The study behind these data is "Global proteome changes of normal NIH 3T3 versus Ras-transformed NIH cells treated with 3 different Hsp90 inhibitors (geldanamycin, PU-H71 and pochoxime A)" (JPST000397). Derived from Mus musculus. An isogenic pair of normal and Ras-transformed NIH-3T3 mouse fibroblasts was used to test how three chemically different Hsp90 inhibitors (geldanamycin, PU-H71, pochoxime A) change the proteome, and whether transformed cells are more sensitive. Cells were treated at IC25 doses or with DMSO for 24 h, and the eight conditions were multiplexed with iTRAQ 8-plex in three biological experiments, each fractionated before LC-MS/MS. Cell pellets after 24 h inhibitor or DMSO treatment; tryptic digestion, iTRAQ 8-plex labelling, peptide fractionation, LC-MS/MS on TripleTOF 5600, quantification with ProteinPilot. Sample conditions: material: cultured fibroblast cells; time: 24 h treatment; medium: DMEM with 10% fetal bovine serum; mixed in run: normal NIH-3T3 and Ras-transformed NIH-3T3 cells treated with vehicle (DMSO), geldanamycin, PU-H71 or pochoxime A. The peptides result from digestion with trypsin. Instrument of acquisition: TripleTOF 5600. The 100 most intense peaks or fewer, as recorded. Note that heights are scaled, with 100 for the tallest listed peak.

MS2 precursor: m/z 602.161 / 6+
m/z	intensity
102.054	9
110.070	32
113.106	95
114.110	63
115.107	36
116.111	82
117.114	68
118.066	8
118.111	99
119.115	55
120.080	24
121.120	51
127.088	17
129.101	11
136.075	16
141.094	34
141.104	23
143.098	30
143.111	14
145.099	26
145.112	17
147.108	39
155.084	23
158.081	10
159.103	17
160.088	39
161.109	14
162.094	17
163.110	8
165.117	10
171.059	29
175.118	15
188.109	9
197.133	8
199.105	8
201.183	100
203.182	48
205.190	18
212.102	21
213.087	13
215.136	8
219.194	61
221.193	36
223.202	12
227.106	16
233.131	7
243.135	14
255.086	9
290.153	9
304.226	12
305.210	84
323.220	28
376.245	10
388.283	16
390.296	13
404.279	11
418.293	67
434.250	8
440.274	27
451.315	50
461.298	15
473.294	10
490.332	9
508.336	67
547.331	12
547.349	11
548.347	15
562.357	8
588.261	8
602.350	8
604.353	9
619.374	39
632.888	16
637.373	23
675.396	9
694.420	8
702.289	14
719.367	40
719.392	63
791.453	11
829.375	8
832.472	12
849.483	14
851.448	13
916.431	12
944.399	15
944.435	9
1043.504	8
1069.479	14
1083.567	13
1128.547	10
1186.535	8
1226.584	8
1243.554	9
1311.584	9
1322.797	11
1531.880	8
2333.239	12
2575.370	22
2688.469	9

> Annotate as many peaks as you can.
ion	m/z
y1 +K[iTRAQ8plex]	451.315
y2 +G	508.336
y3 +E	637.373
y5 +GP	791.453
b1 +[iTRAQ8plex]-L	418.293
b2 +E	547.331
b3 +G	604.353
b4 +D	719.392
b5 +L	832.472
b6^2 +K[iTRAQ8plex]	632.888
b16	2333.239
b18 +IE	2575.370
b19 +I	2688.469
y3-H2O	619.374
a1	390.296
Imm-E	102.054
whole tag	305.210
tag reporter	113.106
tag reporter	114.110
tag reporter	115.107
tag reporter	116.111
tag reporter	117.114
tag reporter	118.111
tag reporter	119.115
tag reporter	121.120

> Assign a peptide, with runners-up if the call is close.
#1 [iTRAQ8plex]-LEGDLK[iTRAQ8plex]GPNVDMSRPDIEIEGPEGK[iTRAQ8plex] [confident, 99%]